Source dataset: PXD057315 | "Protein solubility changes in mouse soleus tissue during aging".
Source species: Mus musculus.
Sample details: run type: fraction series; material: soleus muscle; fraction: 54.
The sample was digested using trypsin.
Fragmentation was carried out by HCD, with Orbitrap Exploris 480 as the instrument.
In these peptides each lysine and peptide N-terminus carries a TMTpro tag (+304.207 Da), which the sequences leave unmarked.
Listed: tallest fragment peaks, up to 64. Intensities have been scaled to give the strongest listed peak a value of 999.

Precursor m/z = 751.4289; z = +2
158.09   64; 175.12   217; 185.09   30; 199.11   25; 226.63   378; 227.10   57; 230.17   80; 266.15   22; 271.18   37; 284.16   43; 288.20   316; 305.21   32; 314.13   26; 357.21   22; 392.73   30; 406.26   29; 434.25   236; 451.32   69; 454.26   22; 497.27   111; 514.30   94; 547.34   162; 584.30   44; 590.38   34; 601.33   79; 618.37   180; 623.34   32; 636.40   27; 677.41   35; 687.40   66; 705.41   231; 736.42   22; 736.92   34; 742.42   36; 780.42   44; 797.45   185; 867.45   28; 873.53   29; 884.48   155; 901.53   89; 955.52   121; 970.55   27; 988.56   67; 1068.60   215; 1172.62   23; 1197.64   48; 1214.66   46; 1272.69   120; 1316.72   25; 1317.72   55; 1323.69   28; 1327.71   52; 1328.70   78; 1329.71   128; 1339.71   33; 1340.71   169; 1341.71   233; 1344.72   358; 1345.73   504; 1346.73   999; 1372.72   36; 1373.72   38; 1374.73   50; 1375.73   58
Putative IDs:
1. ELASPVSPELR, probability 99%
Chemical formula: C60[13C]7H113N15[15N]2O21 | Calculated monoisotopic mass: 1500.8472 Da | Error: -2.7 ppm | Cleavages seen: 8 of 10 | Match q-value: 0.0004 | From protein: E3 ubiquitin-protein ligase UBR4 (Ubr4, A2AN08) | Position in protein: 175-185 | Protein's organism: Mus musculus | Measured neutral mass: 1500.843 Da | Order not shown by the fragments: P5-V6, P8-E9
Assigned peaks:
158.09   64 (y_1-NH3); 175.12   217 (y_1); 185.09   30 (int. SP); 199.11   25 (int. PE-CO); 226.63   378 (?); 227.10   57 (int. PE); 230.17   80 (?); 266.15   22 (int. SPV-H2O); 271.18   37 (y_2-NH3); 284.16   43 (int. SPV); 288.20   316 (y_2); 305.21   32 (tag ion); 314.13   26 (int. SPE); 357.21   22 (?); 392.73   30 (?); 406.26   29 (a_1); 434.25   236 (b_1); 451.32   69 (?); 454.26   22 (?); 497.27   111 (y_4-NH3); 514.30   94 (y_4); 547.34   162 (b_2); 584.30   44 (y_5-NH3); 590.38   34 (a_3); 601.33   79 (y_5); 618.37   180 (b_3); 623.34   32 (int. PVSPEL); 636.40   27 (?); 677.41   35 (a_4); 687.40   66 (b_4-H2O); 705.41   231 (b_4); 736.42   22 (?); 736.92   34 (?); 742.42   36 (prec-H2O^2+); 780.42   44 (y_7-NH3); 797.45   185 (y_7); 867.45   28 (y_8-NH3); 873.53   29 (a_6); 884.48   155 (y_8); 901.53   89 (b_6); 955.52   121 (y_9); 970.55   27 (b_7-H2O); 988.56   67 (b_7); 1068.60   215 (y_10); 1172.62   23 (?); 1197.64   48 (?); 1214.66   46 (b_9); 1272.69   120 (?); 1316.72   25 (?); 1317.72   55 (?); 1323.69   28 (?); 1327.71   52 (?); 1328.70   78 (?); 1329.71   128 (?); 1339.71   33 (?); 1340.71   169 (?); 1341.71   233 (?); 1344.72   358 (?); 1345.73   504 (?); 1346.73   999 (?); 1372.72   36 (?); 1373.72   38 (?); 1374.73   50 (?); 1375.73   58 (?)